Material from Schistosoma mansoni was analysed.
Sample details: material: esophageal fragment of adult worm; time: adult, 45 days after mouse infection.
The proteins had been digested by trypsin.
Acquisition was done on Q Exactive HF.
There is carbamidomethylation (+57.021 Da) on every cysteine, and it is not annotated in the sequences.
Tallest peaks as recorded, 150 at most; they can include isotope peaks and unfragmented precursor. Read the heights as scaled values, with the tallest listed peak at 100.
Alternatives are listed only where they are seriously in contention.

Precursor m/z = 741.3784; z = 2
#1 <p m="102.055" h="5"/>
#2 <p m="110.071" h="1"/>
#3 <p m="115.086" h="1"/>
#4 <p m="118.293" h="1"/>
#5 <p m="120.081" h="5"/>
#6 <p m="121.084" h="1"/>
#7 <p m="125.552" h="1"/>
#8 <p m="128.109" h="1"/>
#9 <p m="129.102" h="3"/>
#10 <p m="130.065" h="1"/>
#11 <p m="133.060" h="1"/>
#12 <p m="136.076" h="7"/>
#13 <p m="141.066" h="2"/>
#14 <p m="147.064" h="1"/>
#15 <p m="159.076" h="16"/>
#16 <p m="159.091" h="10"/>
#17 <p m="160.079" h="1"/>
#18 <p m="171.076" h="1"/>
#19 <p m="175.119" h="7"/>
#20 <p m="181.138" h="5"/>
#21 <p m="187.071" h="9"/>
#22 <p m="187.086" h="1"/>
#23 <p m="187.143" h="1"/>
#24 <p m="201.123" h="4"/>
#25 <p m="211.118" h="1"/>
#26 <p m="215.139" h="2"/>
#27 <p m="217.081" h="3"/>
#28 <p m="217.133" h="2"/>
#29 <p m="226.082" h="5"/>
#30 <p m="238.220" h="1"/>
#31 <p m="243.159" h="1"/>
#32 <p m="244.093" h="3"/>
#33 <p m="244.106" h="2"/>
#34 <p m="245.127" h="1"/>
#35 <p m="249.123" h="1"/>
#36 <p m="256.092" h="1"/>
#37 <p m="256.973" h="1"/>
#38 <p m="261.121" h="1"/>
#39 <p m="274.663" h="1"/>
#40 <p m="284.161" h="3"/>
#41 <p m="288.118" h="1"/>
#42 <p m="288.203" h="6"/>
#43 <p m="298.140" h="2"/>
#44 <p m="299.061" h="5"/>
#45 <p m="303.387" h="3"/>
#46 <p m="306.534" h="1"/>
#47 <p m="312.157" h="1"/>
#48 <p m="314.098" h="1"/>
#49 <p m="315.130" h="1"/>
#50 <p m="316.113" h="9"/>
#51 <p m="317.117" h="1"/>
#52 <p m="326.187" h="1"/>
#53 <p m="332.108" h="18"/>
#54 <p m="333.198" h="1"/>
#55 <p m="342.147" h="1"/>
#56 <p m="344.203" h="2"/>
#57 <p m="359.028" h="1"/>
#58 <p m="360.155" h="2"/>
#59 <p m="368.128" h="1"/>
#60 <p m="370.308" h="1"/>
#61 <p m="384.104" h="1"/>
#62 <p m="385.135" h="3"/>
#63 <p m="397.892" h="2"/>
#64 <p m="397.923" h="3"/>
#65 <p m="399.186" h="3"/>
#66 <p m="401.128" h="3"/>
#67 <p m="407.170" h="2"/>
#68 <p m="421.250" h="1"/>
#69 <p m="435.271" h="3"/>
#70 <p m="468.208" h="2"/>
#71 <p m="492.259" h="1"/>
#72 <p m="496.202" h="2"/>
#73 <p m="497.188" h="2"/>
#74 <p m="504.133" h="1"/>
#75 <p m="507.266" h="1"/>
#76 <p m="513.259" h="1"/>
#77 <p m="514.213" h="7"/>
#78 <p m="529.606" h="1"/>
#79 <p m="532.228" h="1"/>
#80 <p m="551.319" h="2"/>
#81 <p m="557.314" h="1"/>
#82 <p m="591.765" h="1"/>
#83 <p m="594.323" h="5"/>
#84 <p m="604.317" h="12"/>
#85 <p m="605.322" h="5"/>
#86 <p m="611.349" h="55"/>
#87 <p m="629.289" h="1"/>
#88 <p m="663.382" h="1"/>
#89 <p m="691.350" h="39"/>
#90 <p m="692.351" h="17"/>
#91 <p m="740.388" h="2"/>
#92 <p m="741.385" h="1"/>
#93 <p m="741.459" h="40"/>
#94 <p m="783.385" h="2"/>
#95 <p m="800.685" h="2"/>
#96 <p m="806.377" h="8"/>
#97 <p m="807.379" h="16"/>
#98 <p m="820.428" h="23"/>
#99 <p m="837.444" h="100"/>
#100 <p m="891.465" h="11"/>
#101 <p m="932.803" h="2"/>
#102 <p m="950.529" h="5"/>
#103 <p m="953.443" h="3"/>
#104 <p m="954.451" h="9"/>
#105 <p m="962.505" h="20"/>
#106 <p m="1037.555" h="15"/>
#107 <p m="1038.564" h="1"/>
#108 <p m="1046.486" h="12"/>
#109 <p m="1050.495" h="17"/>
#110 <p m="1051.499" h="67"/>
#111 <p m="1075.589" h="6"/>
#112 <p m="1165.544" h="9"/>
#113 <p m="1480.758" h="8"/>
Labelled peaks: 102.055 Imm-E, 175.119 y1, 217.081 b2, 288.203 y2, 314.098 b3-H2O, 332.108 b3, 514.213 b5-H2O, 532.228 b5, 594.323 y5-NH3, 611.349 y5, 837.444 y7, 950.529 y8, 1037.555 y9, 1038.564 y9 isotope
Top candidate: TDDLSIPEPPELR, confident, 99%
Modifications: none; Intensity explained: 31%; Order not shown by the fragments: T1-D2, P7-E8, P9-E11